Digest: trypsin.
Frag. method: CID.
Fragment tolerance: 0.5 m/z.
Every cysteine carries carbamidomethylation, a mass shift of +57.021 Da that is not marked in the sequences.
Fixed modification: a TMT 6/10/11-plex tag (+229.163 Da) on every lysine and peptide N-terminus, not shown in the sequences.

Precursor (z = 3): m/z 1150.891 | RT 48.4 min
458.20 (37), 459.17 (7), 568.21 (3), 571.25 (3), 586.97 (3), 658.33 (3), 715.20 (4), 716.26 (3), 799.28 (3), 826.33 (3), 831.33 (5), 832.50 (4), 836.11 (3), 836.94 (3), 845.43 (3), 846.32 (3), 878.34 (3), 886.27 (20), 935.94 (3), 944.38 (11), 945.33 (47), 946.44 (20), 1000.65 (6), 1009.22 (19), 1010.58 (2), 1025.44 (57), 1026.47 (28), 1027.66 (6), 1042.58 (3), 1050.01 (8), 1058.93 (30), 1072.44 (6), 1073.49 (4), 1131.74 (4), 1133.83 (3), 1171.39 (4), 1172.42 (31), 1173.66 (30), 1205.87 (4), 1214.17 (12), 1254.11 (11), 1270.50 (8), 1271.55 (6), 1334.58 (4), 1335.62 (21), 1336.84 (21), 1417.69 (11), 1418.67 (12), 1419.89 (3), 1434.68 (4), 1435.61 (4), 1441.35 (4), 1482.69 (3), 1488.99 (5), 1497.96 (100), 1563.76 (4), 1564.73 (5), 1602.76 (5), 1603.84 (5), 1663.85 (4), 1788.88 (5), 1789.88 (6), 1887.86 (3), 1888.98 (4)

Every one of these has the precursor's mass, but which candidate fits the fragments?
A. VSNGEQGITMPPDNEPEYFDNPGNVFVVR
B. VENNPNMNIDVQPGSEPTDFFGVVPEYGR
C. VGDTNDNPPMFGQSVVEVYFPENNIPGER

Best fit: C
In terms of matched b and y ions, the counts are 2 for A, 2 for B and 18 for C.

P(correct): 99%
Peak annotations:
y4+	458.20
y4+ M+1	459.17
y5+	571.25
y7+	799.28
b6+	831.33
b14++	845.43
b15-H2O++ or b15-NH3++	886.27
b16++	944.38
b7+	945.33
b7+ M+1	946.44
b17++	1009.22
y9+	1025.44
y9+ M+1	1026.47
b8+	1042.58
b18++	1058.93
y10+	1172.42
b10+	1270.50
b10+ M+1	1271.55
y11+	1335.62
b11+	1417.69
b11+ M+1	1418.67
y12+	1434.68
y12+ M+1	1435.61
y13+	1563.76
b13+	1602.76
b13+ M+1	1603.84
b15+	1788.88
b15+ M+1	1789.88
b16+	1887.86
b16+ M+1	1888.98